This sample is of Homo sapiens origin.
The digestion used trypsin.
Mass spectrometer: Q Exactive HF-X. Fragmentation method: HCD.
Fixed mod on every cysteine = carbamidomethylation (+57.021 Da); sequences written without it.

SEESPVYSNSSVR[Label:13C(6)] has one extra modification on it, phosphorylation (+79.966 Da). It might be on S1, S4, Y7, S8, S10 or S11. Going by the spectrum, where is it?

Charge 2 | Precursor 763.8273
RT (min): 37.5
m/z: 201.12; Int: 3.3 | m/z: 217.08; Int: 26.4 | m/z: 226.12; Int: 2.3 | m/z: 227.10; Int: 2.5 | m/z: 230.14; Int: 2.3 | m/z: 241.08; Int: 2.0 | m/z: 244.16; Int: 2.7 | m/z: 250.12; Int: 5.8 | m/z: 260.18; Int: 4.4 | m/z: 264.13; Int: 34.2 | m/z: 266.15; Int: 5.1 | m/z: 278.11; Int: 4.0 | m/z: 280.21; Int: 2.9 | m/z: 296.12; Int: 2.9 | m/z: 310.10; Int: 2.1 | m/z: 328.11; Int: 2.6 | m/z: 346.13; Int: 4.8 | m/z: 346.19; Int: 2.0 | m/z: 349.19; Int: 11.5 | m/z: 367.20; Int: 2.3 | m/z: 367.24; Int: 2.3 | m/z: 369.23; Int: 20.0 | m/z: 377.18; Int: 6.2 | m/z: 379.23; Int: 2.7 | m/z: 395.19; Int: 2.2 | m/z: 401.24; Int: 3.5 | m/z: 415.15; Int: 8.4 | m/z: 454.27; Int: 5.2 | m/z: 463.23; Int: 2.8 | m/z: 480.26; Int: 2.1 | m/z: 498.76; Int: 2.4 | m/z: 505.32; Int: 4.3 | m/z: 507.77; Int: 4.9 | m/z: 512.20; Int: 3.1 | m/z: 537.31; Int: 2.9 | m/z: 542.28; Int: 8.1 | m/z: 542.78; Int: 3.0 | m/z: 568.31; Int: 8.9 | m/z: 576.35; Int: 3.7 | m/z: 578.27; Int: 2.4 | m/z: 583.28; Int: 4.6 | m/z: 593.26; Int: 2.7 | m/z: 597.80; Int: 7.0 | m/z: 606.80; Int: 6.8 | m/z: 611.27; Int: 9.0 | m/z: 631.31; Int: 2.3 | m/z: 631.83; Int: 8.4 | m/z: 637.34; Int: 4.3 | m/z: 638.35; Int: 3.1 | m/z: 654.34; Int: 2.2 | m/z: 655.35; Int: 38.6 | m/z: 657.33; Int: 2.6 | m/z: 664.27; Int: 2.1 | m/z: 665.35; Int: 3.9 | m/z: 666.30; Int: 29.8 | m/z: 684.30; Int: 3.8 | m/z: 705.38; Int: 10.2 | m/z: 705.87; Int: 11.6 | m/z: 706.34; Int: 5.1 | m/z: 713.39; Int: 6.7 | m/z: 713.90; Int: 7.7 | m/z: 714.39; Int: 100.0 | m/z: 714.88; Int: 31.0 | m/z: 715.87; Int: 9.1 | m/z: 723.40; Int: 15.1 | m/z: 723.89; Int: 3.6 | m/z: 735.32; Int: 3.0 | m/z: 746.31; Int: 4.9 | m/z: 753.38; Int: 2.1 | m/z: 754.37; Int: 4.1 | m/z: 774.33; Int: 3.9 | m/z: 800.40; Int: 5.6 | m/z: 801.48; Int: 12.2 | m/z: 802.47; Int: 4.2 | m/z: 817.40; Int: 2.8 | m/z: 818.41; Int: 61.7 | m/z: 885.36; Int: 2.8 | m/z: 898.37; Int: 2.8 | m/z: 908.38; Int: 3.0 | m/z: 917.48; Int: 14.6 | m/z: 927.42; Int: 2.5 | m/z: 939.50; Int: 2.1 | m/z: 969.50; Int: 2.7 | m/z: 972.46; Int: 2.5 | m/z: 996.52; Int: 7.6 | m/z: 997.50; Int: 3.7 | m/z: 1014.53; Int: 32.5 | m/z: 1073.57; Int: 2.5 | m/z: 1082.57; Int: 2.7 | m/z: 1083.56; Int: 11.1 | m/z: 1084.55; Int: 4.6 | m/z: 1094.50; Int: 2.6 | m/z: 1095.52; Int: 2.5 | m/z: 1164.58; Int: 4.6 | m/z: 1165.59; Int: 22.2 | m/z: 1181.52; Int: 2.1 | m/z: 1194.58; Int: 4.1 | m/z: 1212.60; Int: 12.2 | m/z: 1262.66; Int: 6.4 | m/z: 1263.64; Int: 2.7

Ion(s) b2 at 217.08, b3 at 346.13 and y10 at 1181.52: match for S4, no match for S1. Modification at S4 explains y7 at 818.41, y8 at 917.48 and y9 at 1014.53; modification at Y7 does not. Modification at S4 explains y6 at 655.35, y7 at 818.41 and y9 at 1014.53; modification at S8 does not. The modification resides on S4; written in full, SEES[Phospho]PVYSNSSVR[Label:13C(6)].

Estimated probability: 99%
What each peak is: 818.41 = y7, 655.35 = y6, 1014.53 = y9, 217.08 = b2, 917.48 = y8, 1212.60 = y11-H3PO4, 1083.56 = y10-H3PO4, 611.27 = b6-H3PO4, 568.31 = y5, 415.15 = b4-H3PO4, 542.28 = y10-H3PO4^2, 996.52 = y9-H2O, 606.80 = y11-H3PO4^2, 800.40 = y7-H2O, 454.27 = y4, 507.77 = y9^2, 346.13 = b3, 637.34 = y6-H2O, 774.33 = b7-H3PO4, 997.50 = y9-NH3, 512.20 = b5-H3PO4, 280.21 = y2, 328.11 = b3-H2O, 498.76 = y9-H2O^2, 367.24 = y3, 1181.52 = y10